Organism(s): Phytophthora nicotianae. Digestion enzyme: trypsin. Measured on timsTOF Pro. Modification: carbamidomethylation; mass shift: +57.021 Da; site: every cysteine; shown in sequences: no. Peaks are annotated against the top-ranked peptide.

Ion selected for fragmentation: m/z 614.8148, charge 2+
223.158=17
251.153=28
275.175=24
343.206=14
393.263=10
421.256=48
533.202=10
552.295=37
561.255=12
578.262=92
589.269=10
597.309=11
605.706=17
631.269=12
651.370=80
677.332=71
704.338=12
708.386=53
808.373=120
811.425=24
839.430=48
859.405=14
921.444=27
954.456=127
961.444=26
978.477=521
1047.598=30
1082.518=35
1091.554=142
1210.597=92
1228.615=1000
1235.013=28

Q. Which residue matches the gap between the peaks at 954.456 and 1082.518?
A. Delta = 128.062; match: glutamine (Q) (residue mass 128.059).

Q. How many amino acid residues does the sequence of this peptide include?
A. Residue count: 11.

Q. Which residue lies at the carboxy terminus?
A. Lysine (K).

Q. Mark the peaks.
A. 275.18 -> y2; 578.26 -> y5; 677.33 -> y6; 808.37 -> y7; 921.44 -> y8; 978.48 -> y9; 1091.55 -> y10; 251.15 -> b2; 421.26 -> b4; 552.30 -> b5; 651.37 -> b6; 708.39 -> b7; 839.43 -> b8; 954.46 -> b9; 1082.52 -> b10; 961.44 -> y9-NH3; 223.16 -> a2; 393.26 -> a4; 1228.62 -> prec

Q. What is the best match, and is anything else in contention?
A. HLGIMVGMDQK - 0.99